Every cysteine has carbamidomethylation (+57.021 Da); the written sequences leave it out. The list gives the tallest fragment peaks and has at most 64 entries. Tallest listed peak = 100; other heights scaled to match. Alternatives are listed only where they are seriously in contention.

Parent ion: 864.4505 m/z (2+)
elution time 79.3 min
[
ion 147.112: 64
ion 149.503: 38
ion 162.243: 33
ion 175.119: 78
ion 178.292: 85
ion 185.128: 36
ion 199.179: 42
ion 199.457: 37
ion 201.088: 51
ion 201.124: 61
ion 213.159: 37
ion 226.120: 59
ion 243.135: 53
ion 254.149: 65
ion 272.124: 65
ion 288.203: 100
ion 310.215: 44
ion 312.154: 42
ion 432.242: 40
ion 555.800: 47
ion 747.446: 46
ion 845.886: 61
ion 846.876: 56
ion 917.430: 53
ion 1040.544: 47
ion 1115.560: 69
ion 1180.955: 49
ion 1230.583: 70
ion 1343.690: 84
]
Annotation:
  175.119 y1
  288.203 y2
  917.430 y8
  1115.560 y10
  1230.583 y11
  1343.690 y12
  201.088 b2
  272.124 b3
  1040.544 b10
Best match: EAALLDVVNDGVEDLR [99%]
Elemental formula: C73H122N20O28
Precursor error: +7.3 ppm
Matched intensity: 38%
Bonds covered: 9 of 15
Observed mass: 1726.886 Da

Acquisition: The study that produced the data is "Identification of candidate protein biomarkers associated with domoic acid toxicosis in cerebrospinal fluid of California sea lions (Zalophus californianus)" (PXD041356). The material is from Zalophus californianus. Experimental condition: material: cerebrospinal fluid; setting: stranded animals in rehabilitation, collected post-mortem. Digestion of the proteins employed trypsin. Data were collected on Orbitrap Fusion Lumos.